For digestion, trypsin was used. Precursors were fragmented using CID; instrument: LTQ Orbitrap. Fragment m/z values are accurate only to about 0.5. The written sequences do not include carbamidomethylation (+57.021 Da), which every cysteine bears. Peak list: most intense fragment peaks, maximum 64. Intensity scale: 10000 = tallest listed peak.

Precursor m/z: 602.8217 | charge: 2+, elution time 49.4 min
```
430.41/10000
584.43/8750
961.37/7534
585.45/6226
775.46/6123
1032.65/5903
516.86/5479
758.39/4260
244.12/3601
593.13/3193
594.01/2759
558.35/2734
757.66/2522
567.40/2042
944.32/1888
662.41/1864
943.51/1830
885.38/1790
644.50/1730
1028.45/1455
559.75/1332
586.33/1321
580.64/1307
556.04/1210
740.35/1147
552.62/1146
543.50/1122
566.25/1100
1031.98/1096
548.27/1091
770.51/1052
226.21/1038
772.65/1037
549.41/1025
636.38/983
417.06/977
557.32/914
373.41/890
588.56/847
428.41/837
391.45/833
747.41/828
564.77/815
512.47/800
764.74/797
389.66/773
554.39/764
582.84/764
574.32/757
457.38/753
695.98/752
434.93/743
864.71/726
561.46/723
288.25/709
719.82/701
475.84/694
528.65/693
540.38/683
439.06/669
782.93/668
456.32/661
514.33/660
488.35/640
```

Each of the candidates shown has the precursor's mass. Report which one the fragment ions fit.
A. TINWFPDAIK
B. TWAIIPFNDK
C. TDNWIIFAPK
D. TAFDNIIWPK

(D)

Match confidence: near certain
Annotated peaks:
| m/z | ion |
|---|---|
| 244.12 | y2 |
| 430.41 | y3 |
| 543.50 | y4 |
| 770.51 | y6 |
| 885.38 | y7 |
| 1032.65 | y8 |
| 516.86 | y8(2+) |
| 552.62 | y9(2+) |
| 662.41 | b6 |
| 775.46 | b7 |
| 961.37 | b8 |
| 226.21 | y2-H2O |
| 644.50 | b6-H2O |
| 758.39 | b7-NH3 |
| 943.51 | b8-H2O |